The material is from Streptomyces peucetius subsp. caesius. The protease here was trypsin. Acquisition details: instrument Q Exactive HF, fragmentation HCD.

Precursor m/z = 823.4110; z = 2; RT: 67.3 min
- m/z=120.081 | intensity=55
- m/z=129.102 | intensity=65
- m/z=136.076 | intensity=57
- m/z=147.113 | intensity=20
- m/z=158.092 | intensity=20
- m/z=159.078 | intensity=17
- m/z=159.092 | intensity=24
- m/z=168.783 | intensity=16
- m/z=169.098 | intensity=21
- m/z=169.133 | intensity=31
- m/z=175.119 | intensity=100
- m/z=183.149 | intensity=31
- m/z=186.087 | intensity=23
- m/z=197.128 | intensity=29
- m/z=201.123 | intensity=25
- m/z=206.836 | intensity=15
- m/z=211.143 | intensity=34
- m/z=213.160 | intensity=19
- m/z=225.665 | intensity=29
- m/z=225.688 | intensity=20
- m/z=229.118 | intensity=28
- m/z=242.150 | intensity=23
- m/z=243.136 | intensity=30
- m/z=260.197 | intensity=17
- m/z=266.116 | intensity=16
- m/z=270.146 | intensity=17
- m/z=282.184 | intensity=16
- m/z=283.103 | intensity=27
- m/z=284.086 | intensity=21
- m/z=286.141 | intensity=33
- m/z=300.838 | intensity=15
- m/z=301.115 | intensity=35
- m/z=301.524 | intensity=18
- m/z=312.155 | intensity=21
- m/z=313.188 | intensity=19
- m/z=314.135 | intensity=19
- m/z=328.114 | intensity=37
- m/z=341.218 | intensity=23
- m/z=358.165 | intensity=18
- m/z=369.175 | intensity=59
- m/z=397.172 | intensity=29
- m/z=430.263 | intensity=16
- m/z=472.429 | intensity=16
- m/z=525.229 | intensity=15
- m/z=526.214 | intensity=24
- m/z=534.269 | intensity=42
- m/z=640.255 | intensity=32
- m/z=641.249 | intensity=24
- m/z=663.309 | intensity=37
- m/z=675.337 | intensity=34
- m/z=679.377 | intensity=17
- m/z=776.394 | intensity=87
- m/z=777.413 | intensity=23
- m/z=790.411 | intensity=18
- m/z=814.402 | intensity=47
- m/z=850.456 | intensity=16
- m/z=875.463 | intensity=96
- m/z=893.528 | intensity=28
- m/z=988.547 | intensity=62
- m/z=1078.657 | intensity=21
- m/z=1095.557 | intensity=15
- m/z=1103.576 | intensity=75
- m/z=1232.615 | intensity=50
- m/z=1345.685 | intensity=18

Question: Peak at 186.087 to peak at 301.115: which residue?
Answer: They sit 115.028 apart, and that matches aspartate (D) (residue mass 115.027).

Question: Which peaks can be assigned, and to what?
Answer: 175.12 (y1 +R); 534.27 (y4 +VME); 663.31 (y5 +E); 776.39 (y6 +L); 875.46 (y7 +V); 988.55 (y8 +I); 1103.58 (y9 +D); 1232.62 (y10 +E); 1345.69 (y11 +L); 186.09 (b2 +QG); 301.12 (b3 +D); 283.10 (b3-H2O); 284.09 (b3-NH3); 397.17 (b4-NH3); 525.23 (b5-H2O); 526.21 (b5-NH3); 640.26 (b6-H2O); 158.09 (a2); 814.40 (precursor-H2O++); 201.12 (DL-CO internal); 213.16 (IV internal); 229.12 (DL internal); 243.14 (LE internal); 286.14 (GDL internal)

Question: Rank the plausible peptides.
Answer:
#1 QGDLEDIVLEVMER (secure)

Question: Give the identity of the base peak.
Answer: The signal at m/z 175.119 corresponds to y1, namely the last residue (R), charge 1+.

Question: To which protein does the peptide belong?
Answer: C4-type zinc ribbon domain-containing protein (OGH68_10120, A0ABY6IJV6), residues 111 to 124.

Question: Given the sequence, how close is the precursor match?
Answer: From the calculated m/z, 823.4087, an error of +2.8 ppm follows.

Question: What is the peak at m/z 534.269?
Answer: m/z 534.269: y4, the last 4 residues (VMER), charge 1+.